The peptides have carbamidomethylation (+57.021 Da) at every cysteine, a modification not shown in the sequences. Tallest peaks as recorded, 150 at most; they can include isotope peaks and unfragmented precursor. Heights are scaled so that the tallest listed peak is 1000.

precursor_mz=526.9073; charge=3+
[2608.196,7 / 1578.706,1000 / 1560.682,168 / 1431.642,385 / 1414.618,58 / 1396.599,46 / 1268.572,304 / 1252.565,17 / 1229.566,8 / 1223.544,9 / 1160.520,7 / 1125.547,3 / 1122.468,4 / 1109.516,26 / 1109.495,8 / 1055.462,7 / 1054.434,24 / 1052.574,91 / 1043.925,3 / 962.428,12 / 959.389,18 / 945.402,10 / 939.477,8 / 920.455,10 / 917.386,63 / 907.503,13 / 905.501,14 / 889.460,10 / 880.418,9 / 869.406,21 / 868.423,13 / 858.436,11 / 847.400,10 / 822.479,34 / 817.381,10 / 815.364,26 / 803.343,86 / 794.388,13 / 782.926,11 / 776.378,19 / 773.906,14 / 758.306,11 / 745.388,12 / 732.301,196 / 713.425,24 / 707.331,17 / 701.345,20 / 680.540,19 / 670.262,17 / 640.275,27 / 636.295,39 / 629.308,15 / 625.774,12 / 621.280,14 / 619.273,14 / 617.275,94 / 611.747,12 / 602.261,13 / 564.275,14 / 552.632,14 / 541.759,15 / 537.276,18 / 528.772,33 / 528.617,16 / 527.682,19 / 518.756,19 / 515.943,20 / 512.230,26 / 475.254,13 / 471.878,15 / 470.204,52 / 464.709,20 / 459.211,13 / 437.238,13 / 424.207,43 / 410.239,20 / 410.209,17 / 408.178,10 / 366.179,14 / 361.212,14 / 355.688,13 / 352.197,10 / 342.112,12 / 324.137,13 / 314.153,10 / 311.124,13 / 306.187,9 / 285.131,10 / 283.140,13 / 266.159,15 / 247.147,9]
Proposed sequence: FYK(+86.04)HNADFCYK (prob. 0.90)
Mods: hydroxyisobutyrylation on K3; Calculated mass: 1577.6973 Da; Error: +1.8 ppm; Bonds covered: 8 of 10; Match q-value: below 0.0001; From protein: Sorbitol dehydrogenase (Sord, Q64442); Residues: 132-142; Taxon: Mus musculus; Residues whose order the peaks leave open: C9-K11
What each peak is:
470.20: y3
617.28: y4
732.30: y5
803.34: y6
917.39: y7
1054.43: y8
1268.57: y9
1431.64: y10
776.38: b5
847.40: b6
424.21: b6^2
962.43: b7
1109.52: b8
625.77: y9-H2O^2
1414.62: y10-NH3
945.40: b7-NH3
283.14: a2
1578.71: precursor
537.28: int(K(+86.04)HNA)
629.31: int(YK(+86.04)HN)

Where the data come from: The sample material stems from Mus musculus. Experimental condition: material: kidney. The enzyme used for digestion was trypsin. Data acquired on timsTOF Pro. Peaks come from MaxQuant's processed lists, in which most multiply charged fragments are given as 1+.